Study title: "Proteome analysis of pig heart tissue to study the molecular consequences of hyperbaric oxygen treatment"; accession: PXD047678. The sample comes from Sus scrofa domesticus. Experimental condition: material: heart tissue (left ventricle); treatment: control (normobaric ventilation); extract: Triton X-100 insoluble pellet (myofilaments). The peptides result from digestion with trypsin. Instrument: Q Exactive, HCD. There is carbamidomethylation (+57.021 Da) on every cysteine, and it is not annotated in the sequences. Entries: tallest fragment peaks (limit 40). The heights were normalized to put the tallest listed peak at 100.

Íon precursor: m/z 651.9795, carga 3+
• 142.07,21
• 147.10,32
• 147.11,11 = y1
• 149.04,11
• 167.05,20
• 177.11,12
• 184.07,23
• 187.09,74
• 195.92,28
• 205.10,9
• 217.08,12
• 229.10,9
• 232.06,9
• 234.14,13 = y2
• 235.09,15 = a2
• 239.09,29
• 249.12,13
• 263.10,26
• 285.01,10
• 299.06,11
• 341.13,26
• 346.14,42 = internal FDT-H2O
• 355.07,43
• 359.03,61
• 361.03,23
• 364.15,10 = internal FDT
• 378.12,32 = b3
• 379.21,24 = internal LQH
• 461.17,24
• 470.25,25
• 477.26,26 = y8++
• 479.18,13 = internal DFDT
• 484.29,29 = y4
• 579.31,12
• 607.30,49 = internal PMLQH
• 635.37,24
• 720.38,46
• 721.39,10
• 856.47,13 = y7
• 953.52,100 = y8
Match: MMDFDTFLPMLQHISK [90%]
Modifications: none
Chemical formula: C88H136N20O24S3
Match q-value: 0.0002